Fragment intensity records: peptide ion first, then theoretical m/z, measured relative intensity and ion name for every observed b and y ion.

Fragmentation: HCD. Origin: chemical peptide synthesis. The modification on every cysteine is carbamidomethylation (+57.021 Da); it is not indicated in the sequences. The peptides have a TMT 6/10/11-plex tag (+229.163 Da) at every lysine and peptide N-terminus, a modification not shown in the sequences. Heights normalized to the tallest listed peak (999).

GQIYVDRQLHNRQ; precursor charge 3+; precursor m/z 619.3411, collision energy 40
(415.250; 999) <b2>
(528.334; 932) <b3>
(691.398; 505) <b4>
(905.493; 382) <b6>
(476.265; 370) <y7^2>
(777.423; 337) <b11^2>
(595.330; 292) <b8^2>
(554.279; 281) <y4>
(147.076; 258) <y1>
(651.872; 258) <b9^2>
(667.363; 236) <y5>
(795.422; 236) <y6>
(417.220; 213) <y3>
(531.301; 202) <b7^2>
(720.401; 180) <b10^2>
(721.387; 180) <y11^2>
(287.192; 168) <b1>
(790.466; 112) <b5>
(303.178; 90) <y2>
(785.416; 90) <y12^2>

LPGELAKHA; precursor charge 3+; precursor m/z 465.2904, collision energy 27
(584.372; 999) <y3>
(227.114; 260) <y2>
(626.371; 240) <b4>
(384.750; 180) <y5^2>
(526.309; 140) <y8^2>
(343.254; 110) <b1>
(328.208; 90) <y4^2>
(292.690; 80) <y3^2>
(739.455; 60) <b5>
(655.409; 50) <y4>
(497.328; 40) <b3>
(810.492; 30) <b6>

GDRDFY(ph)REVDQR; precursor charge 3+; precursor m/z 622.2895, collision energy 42
(303.178; 999) <y2>
(175.119; 160) <y1>
(402.219; 110) <b2>
(337.177; 60) <b4^2>
(596.761; 30) <y8^2>
(724.332; 30) <b9^2>
(781.846; 30) <b10^2>
(279.664; 20) <b3^2>
(287.192; 20) <b1>
(418.204; 20) <y3>
(517.273; 20) <y4>
(558.320; 20) <b3>
(610.277; 20) <b7^2>
(646.315; 20) <y5>
(673.347; 20) <b4>
(410.711; 10) <b5^2>
(532.226; 10) <b6^2>
(654.274; 10) <y9^2>
(674.798; 10) <b8^2>